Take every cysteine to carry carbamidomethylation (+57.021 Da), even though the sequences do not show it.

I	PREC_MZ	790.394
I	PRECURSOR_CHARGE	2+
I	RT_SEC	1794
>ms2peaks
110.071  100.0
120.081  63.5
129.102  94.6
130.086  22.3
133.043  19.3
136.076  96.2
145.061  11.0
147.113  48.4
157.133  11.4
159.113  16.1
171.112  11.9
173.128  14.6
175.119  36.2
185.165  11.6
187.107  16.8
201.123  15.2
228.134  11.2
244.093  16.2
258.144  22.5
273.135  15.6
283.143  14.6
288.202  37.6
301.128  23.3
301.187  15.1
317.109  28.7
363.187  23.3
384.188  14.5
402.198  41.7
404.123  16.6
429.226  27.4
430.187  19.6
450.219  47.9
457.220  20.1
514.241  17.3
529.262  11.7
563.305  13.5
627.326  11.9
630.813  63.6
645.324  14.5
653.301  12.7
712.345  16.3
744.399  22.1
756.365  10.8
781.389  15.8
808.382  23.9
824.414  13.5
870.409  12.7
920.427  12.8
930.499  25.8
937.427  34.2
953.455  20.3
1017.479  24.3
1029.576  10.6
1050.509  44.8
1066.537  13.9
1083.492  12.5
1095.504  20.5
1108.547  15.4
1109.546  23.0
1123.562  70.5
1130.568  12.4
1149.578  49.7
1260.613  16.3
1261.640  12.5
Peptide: GVYHGIENFISSEK
Certainty: 0.99
Formula: C71H106N18O23 | Monoisotopic mass: 1578.7678 Da | Intensity explained: 60% | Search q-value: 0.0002 | Order not shown by the fragments: G1-V2, S12-E13
Peak labels: 110.071: H immonium; 120.081: F immonium; 129.102: a2; 130.086: y1-NH3; 136.076: Y immonium; 147.113: y1; 171.112: internal GI; 173.128: internal IS-CO; 201.123: internal IS; 244.093: internal EN; 258.144: y2-H2O; 273.135: internal YH-CO; 301.128: internal YH; 363.187: y3; 429.226: a4; 450.219: y4; 457.220: b4; 514.241: b5; 563.305: y5; 627.326: b6; 630.813: y11^2; 712.345: y12^2; 756.365: b7; 781.389: prec-H2O^2; 824.414: y7; 870.409: b8; 953.455: y8; 1017.479: b9; 1066.537: y9; 1123.562: y10; 1130.568: b10; 1260.613: y11

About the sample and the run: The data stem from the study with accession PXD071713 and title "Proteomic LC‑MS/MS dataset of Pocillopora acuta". organism=Pocillopora acuta. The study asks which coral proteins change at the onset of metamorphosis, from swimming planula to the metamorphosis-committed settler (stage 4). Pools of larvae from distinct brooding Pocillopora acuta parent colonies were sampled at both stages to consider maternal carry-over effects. Sample conditions: material: whole larvae (pool of 10); time: stage 4 settler. Protease: trypsin. The spectra come from Q Exactive HF, and fragmentation was by HCD.